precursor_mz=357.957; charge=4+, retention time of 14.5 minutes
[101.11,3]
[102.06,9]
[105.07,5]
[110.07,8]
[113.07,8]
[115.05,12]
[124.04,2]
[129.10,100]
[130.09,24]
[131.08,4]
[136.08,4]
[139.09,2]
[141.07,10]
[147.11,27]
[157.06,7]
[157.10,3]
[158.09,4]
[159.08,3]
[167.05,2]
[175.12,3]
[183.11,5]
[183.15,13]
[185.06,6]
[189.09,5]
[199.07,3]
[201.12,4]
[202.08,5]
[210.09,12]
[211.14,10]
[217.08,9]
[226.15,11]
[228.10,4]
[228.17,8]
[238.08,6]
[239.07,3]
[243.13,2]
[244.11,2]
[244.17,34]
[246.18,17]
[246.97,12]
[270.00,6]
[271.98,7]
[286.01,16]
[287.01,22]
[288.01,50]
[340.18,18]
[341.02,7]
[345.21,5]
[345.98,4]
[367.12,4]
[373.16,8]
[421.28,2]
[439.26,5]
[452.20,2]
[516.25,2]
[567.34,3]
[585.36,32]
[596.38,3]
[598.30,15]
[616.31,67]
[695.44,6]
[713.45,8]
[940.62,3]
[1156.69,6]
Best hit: SNASEVKKPIEVK
Probability: 99%
Modifications: none | Elemental formula: C62H109N17O21 | Protein's organism: Priestia megaterium | Precursor neutral mass: 1427.799 Da
Assigned peaks: immonium K (101.11), immonium E (102.06), y1-H2O (129.10), y1-NH3 (130.09), y1 (147.11), b2-NH3 (185.06), b2 (202.08), y2-H2O (228.17), y2 (246.18), y7++ (421.28), y5-H2O (567.34), y5 (585.36), y6-H2O (695.44), y6 (713.45), y8 (940.62), y10 (1156.69)

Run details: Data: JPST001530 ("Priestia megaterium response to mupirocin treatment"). Origin (species): Priestia megaterium NBRC 15308 = ATCC 14581. The study examines the expression of two isoleucyl-tRNA synthetase genes (ileS1, constitutive; ileS2, stress-induced and conferring mupirocin resistance) in Priestia megaterium. Cells were grown under control conditions and with mupirocin, and their proteomes were analysed. The enzyme used for digestion was trypsin. Acquired on Q Exactive.